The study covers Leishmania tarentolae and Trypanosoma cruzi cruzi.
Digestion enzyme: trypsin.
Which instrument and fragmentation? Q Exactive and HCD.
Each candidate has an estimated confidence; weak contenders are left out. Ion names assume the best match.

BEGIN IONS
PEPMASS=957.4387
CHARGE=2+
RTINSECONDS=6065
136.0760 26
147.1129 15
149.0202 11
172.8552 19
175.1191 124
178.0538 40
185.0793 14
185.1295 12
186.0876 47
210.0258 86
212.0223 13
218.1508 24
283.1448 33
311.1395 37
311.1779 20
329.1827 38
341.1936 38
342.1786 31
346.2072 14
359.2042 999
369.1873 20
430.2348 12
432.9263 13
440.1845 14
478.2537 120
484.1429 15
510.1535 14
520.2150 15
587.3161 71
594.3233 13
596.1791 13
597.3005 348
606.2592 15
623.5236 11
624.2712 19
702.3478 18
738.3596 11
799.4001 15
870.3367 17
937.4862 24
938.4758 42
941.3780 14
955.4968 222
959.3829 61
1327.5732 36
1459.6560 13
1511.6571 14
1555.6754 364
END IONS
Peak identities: 175.1191 (y_1+), 359.2042 (y_3+), 587.3161 (y_5+), 702.3478 (y_6+), 955.4968 (y_8+), 478.2537 (y_8++), 311.1395 (b_2+), 440.1845 (b_3+), 959.3829 (b_8+), 1327.5732 (b_11+), 1555.6754 (b_13+), 341.1936 (y_3-H2O+), 342.1786 (y_3-NH3+), 937.4862 (y_8-H2O+), 938.4758 (y_8-NH3+), 624.2712 (b_5-H2O+), 941.3780 (b_8-H2O+), 283.1448 (a_2+), 369.1873 (int. DPR), 597.3005 (int. PRDLD), 136.0760 (imm. Y)
Ranking:
1. YFETTMADPRDLDPSR (fairly confident, 90%)
Mods: none | Chemical formula: C82H124N22O29S | Mass error: +0.2 ppm | Intensity explained: 83% | Backbone bonds with an ion: 7 of 15 | Precursor neutral mass: 1912.863 Da